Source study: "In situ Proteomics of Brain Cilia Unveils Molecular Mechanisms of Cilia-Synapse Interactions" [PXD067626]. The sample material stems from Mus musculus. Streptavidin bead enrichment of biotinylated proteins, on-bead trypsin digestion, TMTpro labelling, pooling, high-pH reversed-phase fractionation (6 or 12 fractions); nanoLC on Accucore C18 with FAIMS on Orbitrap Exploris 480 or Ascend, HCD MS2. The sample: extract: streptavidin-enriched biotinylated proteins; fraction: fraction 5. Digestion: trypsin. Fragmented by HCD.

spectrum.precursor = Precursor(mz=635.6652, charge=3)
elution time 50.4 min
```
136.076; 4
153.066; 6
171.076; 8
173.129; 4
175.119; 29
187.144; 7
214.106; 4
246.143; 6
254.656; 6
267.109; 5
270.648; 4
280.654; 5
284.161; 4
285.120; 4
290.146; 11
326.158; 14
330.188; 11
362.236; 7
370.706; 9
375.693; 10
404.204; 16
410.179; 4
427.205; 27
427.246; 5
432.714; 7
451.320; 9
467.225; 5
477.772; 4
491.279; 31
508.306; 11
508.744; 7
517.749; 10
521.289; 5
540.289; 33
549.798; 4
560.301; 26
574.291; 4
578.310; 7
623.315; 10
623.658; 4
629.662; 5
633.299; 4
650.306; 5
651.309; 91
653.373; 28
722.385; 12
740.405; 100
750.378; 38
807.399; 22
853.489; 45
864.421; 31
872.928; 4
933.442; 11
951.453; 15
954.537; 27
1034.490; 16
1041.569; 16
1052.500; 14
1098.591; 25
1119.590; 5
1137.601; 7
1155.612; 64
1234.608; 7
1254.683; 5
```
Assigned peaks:
ion	m/z
y6	740.405
b3	651.309
y11	1155.612
y7	853.489
b4	750.378
y4	540.289
b2	491.279
b6	864.421
y1	175.119
y5	653.373
y3	427.205
y8	954.537
y10	1098.591
b5	807.399
y9	1041.569
b8-18	1034.490
b7	951.453
b8	1052.500
a4	722.385
b7-18	933.442
y2	290.146
a3	623.315
y6^2+	370.706
y11^2+	578.310
y11-18	1137.601
b1	362.236
b10-18	1234.608
y7^2+	427.246
precursor-18^3+	629.662
y9^2+	521.289
y12	1254.683
y8^2+	477.772
b3-18	633.299
y3-17	410.179
y10^2+	549.798
y3^2+	214.106
y4^2+	270.648
Likeliest peptide: [TMTpro]-GEC[Carbamidomethyl]VGGSTLSLLHDR (confident, 99%)
Mods: a TMTpro tag on the N-terminus and carbamidomethylation on C3; Elemental formula: C73[13C]7H134N22[15N]2O27S; Error: -0.5 ppm; Bond coverage: 14 of 14; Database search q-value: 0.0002; From protein: Gamma-tubulin complex component 2 (Tubgcp2, Q921G8); Organism: Mus musculus; Neutral mass: 1903.974 Da